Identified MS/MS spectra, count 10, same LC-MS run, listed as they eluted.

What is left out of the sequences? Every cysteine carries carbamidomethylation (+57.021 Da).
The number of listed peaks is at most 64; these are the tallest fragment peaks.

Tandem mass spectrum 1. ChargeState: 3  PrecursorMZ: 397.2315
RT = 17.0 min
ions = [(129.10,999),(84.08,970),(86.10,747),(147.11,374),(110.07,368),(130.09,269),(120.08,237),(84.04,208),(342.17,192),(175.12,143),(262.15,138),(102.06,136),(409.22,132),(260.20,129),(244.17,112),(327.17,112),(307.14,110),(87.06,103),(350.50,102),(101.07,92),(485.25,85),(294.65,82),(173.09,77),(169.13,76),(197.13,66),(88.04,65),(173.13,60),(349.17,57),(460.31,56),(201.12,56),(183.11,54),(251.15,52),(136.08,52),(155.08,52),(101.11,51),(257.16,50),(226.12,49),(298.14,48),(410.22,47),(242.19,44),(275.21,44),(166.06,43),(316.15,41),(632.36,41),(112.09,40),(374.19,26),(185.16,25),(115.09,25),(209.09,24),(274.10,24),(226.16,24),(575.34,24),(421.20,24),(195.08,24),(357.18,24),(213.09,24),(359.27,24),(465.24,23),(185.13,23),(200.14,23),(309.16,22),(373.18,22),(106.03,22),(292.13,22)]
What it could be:
1) KKAETGDTVLK (0.99)
Precursor neutral mass: 1188.673 Da
Peaks accounted for:
147.11 y1
260.20 y2
359.27 y3
460.31 y4
575.34 y5
632.36 y6
129.10 b2(2+)
130.09 y1-NH3
242.19 y2-H2O
357.18 b7-NH3(2+)
101.11 a1
274.10 internal TGD
298.14 internal DTV-H2O
316.15 internal DTV
84.04 imm. E-H2O
84.08 imm. K-NH3
86.10 imm. L/I
88.04 imm. D
102.06 imm. E

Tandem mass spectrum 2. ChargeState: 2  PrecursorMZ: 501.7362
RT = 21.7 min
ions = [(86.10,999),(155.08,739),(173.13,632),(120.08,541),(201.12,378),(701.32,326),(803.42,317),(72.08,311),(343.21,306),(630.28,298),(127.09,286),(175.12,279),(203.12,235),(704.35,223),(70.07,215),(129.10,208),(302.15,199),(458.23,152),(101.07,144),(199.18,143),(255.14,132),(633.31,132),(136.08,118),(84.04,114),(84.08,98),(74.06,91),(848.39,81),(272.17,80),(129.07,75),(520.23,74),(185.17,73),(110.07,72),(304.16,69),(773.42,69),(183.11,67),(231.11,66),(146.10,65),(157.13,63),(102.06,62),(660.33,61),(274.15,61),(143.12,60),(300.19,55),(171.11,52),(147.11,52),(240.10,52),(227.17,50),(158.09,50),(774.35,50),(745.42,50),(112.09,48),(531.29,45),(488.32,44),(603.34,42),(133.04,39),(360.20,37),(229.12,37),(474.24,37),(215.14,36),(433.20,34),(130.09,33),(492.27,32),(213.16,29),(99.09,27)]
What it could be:
1) MIGACHASR (0.85)
2) other (0.15)
Precursor neutral mass: 1001.458 Da
Peaks accounted for:
175.12 y1
630.28 y5
701.32 y6
302.15 b3
158.09 y1-NH3
274.15 a3
86.10 imm. L/I
110.07 imm. H
112.09 imm. R-NH3
133.04 imm. C(cam)

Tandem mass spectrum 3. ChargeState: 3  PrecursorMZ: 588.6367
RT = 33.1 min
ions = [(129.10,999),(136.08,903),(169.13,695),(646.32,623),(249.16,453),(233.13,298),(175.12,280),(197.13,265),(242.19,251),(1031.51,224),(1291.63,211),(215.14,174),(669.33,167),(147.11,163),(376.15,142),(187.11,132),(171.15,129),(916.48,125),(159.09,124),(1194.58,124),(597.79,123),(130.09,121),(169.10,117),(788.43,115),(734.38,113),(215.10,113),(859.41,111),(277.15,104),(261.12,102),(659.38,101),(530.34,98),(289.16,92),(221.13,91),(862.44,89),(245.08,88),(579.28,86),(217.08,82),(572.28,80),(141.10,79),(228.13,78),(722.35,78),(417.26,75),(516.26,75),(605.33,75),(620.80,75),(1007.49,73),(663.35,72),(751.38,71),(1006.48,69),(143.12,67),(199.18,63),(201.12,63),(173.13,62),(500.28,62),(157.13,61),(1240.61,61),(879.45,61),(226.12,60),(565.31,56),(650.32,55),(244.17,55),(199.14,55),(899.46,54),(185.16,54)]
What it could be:
1) IYPVPYDQEELKNR (0.99)
Precursor neutral mass: 1762.888 Da
Peaks accounted for:
175.12 y1
289.16 y2
417.26 y3
530.34 y4
659.38 y5
788.43 y6
916.48 y7
1031.51 y8
516.26 y8(2+)
1194.58 y9
597.79 y9(2+)
1291.63 y10
646.32 y10(2+)
277.15 b2
899.46 y7-NH3
249.16 a2
376.15 internal PYD
136.08 imm. Y

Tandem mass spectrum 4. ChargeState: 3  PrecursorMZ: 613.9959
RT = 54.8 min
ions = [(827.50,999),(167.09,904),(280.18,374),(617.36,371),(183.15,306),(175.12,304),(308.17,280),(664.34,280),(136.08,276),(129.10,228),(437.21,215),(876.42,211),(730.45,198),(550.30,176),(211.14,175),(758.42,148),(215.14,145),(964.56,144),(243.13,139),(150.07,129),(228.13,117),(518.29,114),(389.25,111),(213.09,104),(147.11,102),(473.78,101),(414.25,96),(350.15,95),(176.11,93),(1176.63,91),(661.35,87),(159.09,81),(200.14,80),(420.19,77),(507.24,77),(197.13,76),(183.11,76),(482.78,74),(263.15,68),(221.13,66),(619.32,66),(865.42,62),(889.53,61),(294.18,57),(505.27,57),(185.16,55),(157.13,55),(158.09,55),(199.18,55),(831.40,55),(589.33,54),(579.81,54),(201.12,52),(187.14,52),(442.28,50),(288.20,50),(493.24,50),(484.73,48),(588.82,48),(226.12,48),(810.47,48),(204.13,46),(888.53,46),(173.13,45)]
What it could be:
1) KVANHNNSERSMALLR (0.90)
Precursor neutral mass: 1838.966 Da
Peaks accounted for:
175.12 y1
288.20 y2
1176.63 y10
588.82 y10(2+)
550.30 b5
664.34 b6
865.42 b8
619.32 b11(2+)
158.09 y1-NH3
579.81 y10-H2O(2+)
211.14 b2-NH3
589.33 y10(2+)+i

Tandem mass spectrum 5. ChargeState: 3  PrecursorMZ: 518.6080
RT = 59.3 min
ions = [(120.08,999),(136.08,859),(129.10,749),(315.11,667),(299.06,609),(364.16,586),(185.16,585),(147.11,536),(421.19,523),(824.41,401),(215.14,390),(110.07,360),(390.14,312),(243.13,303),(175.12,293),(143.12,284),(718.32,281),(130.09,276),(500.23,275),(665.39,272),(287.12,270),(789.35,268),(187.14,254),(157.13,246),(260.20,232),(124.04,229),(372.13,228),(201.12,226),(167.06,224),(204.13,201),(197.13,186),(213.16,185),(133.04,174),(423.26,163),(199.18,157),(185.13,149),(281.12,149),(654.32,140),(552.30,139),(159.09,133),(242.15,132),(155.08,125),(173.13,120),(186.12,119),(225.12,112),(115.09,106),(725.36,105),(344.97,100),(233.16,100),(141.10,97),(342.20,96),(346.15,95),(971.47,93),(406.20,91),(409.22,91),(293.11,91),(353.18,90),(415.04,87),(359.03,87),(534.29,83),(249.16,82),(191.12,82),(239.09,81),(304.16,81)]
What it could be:
1) GM[Oxidation]LREDAVLEYLK isolated at M+1 (0.90)
Precursor neutral mass: 1552.802 Da (M+1 peak)
Peaks accounted for:
147.11 y1
260.20 y2
423.26 y3
552.30 y4
665.39 y5
718.32 b6
789.35 b7
129.10 y1-H2O
130.09 y1-NH3
534.29 y4-H2O
654.32 b6-CH4SO
725.36 b7-CH4SO
136.08 imm. Y

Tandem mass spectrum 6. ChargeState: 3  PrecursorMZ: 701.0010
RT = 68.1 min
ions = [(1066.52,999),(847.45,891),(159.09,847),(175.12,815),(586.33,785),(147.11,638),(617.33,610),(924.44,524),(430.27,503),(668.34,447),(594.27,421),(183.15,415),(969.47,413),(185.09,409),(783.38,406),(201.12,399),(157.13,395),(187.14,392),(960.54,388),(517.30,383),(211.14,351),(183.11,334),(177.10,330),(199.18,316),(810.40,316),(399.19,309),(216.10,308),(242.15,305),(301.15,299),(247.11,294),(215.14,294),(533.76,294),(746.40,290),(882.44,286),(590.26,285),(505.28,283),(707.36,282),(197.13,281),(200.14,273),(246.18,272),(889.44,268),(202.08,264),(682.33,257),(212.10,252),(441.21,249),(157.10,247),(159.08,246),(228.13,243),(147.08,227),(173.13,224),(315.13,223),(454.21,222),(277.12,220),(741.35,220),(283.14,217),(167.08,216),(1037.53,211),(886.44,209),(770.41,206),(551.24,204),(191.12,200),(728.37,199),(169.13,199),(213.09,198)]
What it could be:
1) NSVTGGTAAFEPSVDYCVVK (0.99)
Precursor neutral mass: 2099.981 Da
Peaks accounted for:
147.11 y1
246.18 y2
173.13 y3(2+)
505.28 y4
668.34 y5
783.38 y6
882.44 y7
969.47 y8
1066.52 y9
533.76 y9(2+)
202.08 b2
301.15 b3
283.14 b3-H2O
441.21 b5-H2O
741.35 b9-H2O
216.10 internal TGG
399.19 internal PSVD

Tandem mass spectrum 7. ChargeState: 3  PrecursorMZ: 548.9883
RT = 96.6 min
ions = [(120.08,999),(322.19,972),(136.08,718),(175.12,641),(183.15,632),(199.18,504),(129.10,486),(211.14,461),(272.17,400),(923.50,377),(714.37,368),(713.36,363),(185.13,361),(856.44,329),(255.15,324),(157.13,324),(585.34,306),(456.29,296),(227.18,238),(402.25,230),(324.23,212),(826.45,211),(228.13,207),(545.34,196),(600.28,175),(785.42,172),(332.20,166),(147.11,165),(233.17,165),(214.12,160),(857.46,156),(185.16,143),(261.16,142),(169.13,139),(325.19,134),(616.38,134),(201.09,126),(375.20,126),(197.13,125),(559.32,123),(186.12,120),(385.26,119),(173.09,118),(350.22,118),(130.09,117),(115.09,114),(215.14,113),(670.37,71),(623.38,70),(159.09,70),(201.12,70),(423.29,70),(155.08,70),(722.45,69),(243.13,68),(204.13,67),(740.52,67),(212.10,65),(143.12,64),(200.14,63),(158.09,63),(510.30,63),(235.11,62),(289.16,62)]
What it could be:
1) GKNPLLVPLLYDFR (0.99)
Precursor neutral mass: 1643.943 Da
Peaks accounted for:
175.12 y1
322.19 y2
600.28 y4
713.36 y5
826.45 y6
923.50 y7
186.12 b2
510.30 b5
623.38 b6
722.45 b7
158.09 y1-NH3
559.32 y9-H2O(2+)
272.17 a3
324.23 internal PLL
325.19 internal NPL
423.29 internal PLLV
120.08 imm. F
136.08 imm. Y
Likely also present: LAFLNVQAAEEALPR (3+, m/z 547.97): b2 185.13, b3 332.20, y3 385.26, y4 456.29, y5 585.34, y6 714.37, y7 785.42

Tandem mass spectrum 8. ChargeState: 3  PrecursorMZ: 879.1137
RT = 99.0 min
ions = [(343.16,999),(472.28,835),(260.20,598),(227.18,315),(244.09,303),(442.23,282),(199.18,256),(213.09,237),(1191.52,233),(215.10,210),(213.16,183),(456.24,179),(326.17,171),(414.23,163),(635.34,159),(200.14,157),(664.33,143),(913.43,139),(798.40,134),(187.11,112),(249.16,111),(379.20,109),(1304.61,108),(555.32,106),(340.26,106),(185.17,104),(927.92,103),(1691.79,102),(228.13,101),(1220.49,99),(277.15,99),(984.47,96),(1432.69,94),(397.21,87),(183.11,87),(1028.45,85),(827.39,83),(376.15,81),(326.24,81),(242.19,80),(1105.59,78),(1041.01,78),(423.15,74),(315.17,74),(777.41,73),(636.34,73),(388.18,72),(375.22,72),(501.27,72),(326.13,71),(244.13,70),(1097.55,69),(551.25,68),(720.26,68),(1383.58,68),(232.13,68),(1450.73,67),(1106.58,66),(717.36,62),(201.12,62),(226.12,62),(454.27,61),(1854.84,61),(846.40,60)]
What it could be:
1) VDQVIILYSGDKIYDDYYPDLK (0.99)
Precursor neutral mass: 2634.319 Da
Peaks accounted for:
260.20 y2
375.22 y3
472.28 y4
635.34 y5
798.40 y6
913.43 y7
1028.45 y8
1191.52 y9
1304.61 y10
1432.69 y11
1691.79 y14
1854.84 y15
927.92 y15(2+)
984.47 y16(2+)
1041.01 y17(2+)
1097.55 y18(2+)
215.10 b2
343.16 b3
442.23 b4
555.32 b5
242.19 y2-H2O
454.27 y4-H2O
326.13 b3-NH3
187.11 a2
315.17 a3
414.23 a4
185.17 internal VI-CO
199.18 internal II-CO
200.14 internal QV-CO
213.09 internal PD
213.16 internal VI
227.18 internal II
228.13 internal QV
244.09 internal DQ
244.13 internal DK
249.16 internal LY-CO
277.15 internal LY
326.17 internal PDL
326.24 internal VII
340.26 internal IIL
376.15 internal YPD
388.18 internal SGDK
423.15 internal YSGD
456.24 internal DQVI

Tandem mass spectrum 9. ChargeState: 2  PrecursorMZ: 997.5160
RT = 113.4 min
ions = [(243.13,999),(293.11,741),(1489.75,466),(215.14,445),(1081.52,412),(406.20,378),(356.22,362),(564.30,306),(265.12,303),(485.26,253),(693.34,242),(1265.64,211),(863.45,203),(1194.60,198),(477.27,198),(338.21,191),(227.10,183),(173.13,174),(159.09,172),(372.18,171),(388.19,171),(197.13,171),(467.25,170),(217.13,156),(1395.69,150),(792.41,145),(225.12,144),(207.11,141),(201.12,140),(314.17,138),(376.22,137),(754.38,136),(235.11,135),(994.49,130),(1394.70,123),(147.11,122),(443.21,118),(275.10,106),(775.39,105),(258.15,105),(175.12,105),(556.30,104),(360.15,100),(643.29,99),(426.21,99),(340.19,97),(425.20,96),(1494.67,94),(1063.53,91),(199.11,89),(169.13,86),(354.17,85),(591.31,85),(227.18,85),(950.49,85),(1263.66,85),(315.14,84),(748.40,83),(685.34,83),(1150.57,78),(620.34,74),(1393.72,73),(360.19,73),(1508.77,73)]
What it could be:
1) EYLVPELSSEVQSLWSK (0.90)
Precursor neutral mass: 1993.017 Da
Peaks accounted for:
147.11 y1
620.34 y5
748.40 y6
1063.53 y9
1150.57 y10
1263.66 y11
1489.75 y13
293.11 b2
406.20 b3
275.10 b2-H2O
388.19 b3-H2O
265.12 a2
340.19 internal PEL
376.22 internal YLV
643.29 internal PELSSE
159.09 imm. W

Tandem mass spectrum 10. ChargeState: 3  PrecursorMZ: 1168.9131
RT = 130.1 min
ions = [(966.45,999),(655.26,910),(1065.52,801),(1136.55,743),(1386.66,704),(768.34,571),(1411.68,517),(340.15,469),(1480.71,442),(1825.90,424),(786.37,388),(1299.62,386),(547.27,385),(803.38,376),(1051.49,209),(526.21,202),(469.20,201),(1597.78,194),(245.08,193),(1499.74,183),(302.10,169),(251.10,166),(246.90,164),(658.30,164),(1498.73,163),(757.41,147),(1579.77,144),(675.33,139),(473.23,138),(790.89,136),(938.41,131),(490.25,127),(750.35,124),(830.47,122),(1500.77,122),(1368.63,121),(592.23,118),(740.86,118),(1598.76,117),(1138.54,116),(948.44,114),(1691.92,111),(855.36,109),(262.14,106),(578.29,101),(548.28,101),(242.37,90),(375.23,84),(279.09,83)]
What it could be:
1) QLDEGEISTIDKVSVLDYLSYAVYQQGDLDK (0.90)
Precursor neutral mass: 3503.717 Da
Peaks accounted for:
262.14 y2
375.23 y3
490.25 y4
547.27 y5
675.33 y6
803.38 y7
966.45 y8
1065.52 y9
1136.55 y10
1299.62 y11
1386.66 y12
1499.74 y13
473.23 y4-NH3
658.30 y6-NH3
786.37 y7-NH3
948.44 y8-H2O
1368.63 y12-H2O
340.15 b3-NH3
469.20 b4-NH3
526.21 b5-NH3
655.26 b6-NH3
768.34 b7-NH3
855.36 b8-NH3
1411.68 b13-NH3
1498.73 b14-NH3
1597.78 b15-NH3
1825.90 b17-NH3
245.08 internal DE
251.10 internal SY
302.10 internal DEG

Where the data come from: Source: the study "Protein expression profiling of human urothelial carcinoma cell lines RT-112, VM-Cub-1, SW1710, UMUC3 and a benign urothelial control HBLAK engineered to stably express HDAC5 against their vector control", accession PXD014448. The biological source of the sample is Homo sapiens. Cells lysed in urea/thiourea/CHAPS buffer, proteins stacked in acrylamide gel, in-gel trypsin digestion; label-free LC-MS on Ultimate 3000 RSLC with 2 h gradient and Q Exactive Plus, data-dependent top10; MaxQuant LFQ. Recorded for this sample: strain: SW1710; material: cultured cells; genotype: HDAC5 overexpression (lentiviral); health: urothelial carcinoma; medium: DMEM GlutaMAX with 10% fetal calf serum. Enzyme used for proteolysis: trypsin. For these spectra the fragmentation method was HCD.